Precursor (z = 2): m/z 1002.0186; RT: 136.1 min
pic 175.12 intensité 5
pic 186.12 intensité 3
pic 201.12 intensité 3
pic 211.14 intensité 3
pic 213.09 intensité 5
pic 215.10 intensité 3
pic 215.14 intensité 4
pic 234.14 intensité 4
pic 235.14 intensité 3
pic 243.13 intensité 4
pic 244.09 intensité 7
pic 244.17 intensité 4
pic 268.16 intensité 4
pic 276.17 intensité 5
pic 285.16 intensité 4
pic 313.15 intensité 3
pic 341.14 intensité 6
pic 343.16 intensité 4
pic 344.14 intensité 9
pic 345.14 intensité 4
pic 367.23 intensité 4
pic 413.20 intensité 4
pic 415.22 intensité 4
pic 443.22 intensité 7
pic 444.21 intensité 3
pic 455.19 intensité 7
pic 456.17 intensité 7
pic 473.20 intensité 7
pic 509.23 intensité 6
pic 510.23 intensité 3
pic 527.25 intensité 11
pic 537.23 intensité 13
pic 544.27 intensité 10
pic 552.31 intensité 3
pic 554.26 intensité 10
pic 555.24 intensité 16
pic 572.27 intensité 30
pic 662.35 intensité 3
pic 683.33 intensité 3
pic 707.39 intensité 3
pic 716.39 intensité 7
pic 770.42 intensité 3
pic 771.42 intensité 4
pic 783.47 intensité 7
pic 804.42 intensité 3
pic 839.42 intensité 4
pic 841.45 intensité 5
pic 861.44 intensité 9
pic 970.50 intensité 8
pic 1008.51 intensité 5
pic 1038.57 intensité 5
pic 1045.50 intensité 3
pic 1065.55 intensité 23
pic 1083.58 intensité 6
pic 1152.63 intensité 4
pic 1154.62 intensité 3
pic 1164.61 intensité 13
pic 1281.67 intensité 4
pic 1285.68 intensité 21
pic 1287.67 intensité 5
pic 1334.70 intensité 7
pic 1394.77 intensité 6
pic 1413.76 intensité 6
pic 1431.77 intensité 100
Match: AGTENVPGIVGFGAAAELAMK
How sure: 0.90
Next best: none close
Mods: none
Chemical formula: C88H143N23O28S
Matched intensity: 61%
Backbone bonds with an ion: 9 of 20
Source protein: cysteine desulfurase (nifS2, O66947)
Protein positions: 245-265
Fragment assignments: 215.14: int. EL-28, 243.13: int. EL, 244.09: int. EN, 268.16: int. PGI, 341.14: b4-18, 343.16: int. ENV, 345.14: int. TEN, 367.23: int. VPGI, 455.19: b5-18, 456.17: b5-17, 473.20: b5, 544.27: a6, 554.26: b6-18, 555.24: b6-17, 572.27: b6, 662.35: y6, 707.39: y15-18^2+, 716.39: y15^2+, 804.42: y8, 839.42: b9, 861.44: y9, 1008.51: y10, 1065.55: y11, 1164.61: y12, 1334.70: y14, 1413.76: y15-18, 1431.77: y15

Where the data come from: Derived from Aquifex aeolicus. Experimental condition: strain: VF5; material: cells; medium: SME mineral medium with thiosulfate under H2/CO2; time: late exponential phase; extract: total protein extract (5% SDS), S-Trap digestion. Proteins were subjected to digestion with trypsin. The spectra come from Q Exactive, and fragmentation was by HCD.